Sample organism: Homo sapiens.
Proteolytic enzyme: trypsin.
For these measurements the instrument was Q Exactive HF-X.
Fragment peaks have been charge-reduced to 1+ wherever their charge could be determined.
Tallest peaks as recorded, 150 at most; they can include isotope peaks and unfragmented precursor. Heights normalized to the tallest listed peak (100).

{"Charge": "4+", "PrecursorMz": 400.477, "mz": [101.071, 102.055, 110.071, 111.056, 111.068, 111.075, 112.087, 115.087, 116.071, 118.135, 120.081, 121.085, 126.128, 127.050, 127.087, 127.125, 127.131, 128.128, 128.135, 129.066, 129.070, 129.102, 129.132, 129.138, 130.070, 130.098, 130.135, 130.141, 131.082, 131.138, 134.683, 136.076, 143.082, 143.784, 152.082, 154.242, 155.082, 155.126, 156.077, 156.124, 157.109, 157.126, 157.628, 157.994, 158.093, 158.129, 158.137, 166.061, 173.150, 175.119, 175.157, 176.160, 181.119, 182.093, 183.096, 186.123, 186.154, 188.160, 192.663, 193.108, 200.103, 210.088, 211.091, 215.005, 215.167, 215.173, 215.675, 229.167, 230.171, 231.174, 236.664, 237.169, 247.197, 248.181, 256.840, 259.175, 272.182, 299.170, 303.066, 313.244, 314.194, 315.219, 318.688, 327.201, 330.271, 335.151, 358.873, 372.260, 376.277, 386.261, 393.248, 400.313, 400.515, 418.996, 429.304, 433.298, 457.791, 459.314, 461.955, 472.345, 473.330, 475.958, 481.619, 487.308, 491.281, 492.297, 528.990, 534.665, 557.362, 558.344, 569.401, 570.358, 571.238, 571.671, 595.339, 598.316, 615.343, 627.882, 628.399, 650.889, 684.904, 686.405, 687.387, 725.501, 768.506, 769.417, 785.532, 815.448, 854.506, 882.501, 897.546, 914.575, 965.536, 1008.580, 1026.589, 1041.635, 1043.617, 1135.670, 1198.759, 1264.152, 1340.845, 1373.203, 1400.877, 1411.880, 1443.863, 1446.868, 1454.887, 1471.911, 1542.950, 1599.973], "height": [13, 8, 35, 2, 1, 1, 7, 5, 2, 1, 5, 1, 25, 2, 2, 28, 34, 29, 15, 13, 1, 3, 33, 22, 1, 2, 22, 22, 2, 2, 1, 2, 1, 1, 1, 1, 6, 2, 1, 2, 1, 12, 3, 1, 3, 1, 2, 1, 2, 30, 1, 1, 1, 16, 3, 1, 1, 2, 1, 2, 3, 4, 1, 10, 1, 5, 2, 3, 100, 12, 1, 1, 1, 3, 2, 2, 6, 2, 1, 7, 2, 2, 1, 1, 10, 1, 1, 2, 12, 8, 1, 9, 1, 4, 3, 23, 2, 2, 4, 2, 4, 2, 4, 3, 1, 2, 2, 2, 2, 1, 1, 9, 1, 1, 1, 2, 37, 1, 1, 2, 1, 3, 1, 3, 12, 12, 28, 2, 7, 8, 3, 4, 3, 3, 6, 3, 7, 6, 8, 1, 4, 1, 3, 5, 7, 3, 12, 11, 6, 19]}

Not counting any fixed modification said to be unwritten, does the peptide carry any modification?
Yes, list a TMT 6/10/11-plex tag on the N-terminus, oxidation on M8 and a TMT 6/10/11-plex tag on K11.

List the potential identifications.
1) [TMT6plex]-RGGDPGLM[Oxidation]HGK[TMT6plex] - 99%

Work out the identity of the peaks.
mz,ion
110.071,H immonium
111.075,H immonium isotope
112.087,R-NH3 immonium
126.128,reporter ion
127.125,reporter ion
127.131,reporter ion
128.128,reporter ion
128.135,reporter ion
129.132,reporter ion
129.138,reporter ion
130.135,reporter ion
130.141,reporter ion
131.138,reporter ion
230.171,intact tag
231.174,intact tag isotope
299.170,b4-H2O++
376.277,y1
433.298,y2
570.358,y3
598.316,b4-NH3
615.343,b4
769.417,b6
854.506,a7
882.501,b7
965.536,b8-CH4SO

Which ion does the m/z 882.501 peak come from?
The peak at m/z 882.501 comes from b7, that is, the first 7 residues (RGGDPGL), charge 1+.

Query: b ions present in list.
b4, b6 and b7.

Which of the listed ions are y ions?
y1, y2 and y3.